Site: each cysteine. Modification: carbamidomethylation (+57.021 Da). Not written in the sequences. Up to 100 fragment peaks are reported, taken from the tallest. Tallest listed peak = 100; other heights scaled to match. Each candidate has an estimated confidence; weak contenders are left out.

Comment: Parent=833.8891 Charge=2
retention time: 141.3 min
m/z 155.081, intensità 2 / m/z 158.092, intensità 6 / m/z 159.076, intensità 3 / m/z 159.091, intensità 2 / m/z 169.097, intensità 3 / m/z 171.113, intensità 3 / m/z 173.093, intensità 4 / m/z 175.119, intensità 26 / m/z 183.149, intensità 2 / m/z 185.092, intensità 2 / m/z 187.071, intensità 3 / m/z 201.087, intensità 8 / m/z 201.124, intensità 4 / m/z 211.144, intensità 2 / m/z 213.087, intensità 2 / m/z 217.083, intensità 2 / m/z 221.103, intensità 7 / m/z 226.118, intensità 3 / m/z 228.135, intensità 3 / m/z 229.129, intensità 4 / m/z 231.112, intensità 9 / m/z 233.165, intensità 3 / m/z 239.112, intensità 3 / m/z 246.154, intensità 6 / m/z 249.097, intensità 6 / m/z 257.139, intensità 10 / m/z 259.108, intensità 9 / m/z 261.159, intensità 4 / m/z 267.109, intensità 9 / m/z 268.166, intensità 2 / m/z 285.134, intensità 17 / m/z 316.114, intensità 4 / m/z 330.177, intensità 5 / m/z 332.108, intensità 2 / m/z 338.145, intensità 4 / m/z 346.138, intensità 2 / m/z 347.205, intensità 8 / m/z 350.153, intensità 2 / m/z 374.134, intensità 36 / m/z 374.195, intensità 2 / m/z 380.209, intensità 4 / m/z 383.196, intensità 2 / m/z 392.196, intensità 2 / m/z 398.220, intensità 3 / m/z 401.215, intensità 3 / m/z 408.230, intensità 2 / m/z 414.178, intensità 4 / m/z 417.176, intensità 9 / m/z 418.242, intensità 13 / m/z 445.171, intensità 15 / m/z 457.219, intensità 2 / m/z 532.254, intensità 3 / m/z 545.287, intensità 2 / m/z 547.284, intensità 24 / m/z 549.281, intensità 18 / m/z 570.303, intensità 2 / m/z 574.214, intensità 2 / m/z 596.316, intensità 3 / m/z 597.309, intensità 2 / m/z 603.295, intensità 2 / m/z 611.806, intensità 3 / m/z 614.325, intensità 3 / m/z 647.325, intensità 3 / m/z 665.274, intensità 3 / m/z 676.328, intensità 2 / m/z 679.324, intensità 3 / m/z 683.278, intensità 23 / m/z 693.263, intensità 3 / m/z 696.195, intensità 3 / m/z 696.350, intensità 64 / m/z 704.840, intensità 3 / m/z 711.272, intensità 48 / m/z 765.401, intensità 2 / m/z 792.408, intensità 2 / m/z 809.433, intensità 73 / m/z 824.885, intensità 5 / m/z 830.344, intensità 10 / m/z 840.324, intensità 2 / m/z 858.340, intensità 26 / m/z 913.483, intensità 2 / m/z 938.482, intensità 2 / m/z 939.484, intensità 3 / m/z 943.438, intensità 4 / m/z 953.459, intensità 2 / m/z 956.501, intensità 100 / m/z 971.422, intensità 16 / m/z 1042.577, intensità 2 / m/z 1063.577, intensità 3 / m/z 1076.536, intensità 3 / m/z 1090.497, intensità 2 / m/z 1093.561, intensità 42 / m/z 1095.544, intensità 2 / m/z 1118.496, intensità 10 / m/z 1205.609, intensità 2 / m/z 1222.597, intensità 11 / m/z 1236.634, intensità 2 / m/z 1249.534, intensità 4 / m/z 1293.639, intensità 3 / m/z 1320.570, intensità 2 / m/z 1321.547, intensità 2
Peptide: [Gln->pyro-Glu]-QFDAEHFIFMATAR, secure, 99%
PTMs: cyclisation to pyroglutamate on the N-terminus; Chemical formula: C77H107N19O21S; Bonds covered: 12 of 13; Taxon: Cupriavidus metallidurans; Residues the ladder does not order: Q1-F2
Fragment annotation:
  155.081 internal AT-H2O
  158.092 y1-NH3
  159.076 internal DA-CO
  173.093 internal AT
  175.119 y1
  187.071 internal DA
  201.087 internal AE
  229.129 y2-NH3
  231.112 a2
  233.165 internal FI-CO
  239.112 internal EH-CO
  246.154 y2
  249.097 internal EH-H2O
  257.139 internal HF-CO
  259.108 b2
  261.159 internal FI
  267.109 internal EH
  285.134 internal HF
  316.114 internal DAE
  330.177 y3-NH3
  338.145 internal AEH
  346.138 a3
  347.205 y3
  350.153 internal FMA
  374.134 b3
  398.220 internal HFI
  401.215 y4-NH3
  408.230 internal FIF
  414.178 internal EHF
  417.176 a4
  418.242 y4
  445.171 b4
  532.254 y5-NH3
  545.287 internal HFIF
  547.284 y9^2
  549.281 y5
  574.214 b5
  603.295 y10-NH3^2
  611.806 y10^2
  647.325 y11^2
  679.324 y6-NH3
  683.278 a6
  693.263 b6-H2O
  696.350 y6
  704.840 y12^2
  711.272 b6
  792.408 y7-NH3
  809.433 y7
  824.885 precursor-H2O^2
  830.344 a7
  840.324 b7-H2O
  858.340 b7
  938.482 y8-H2O
  939.484 y8-NH3
  956.501 y8
  971.422 b8
  1076.536 y9-NH3
  1090.497 a9
  1093.561 y9
  1118.496 b9
  1222.597 y10
  1249.534 b10
  1293.639 y11
  1320.570 b11

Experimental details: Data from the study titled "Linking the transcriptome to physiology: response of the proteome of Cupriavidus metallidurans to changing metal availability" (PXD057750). Taxonomy: Cupriavidus metallidurans CH34. Experimental condition: medium: Tris-buffered mineral salt medium with sodium gluconate. The digestion used trypsin. MS/MS on Orbitrap Exploris 480, fragmentation by HCD.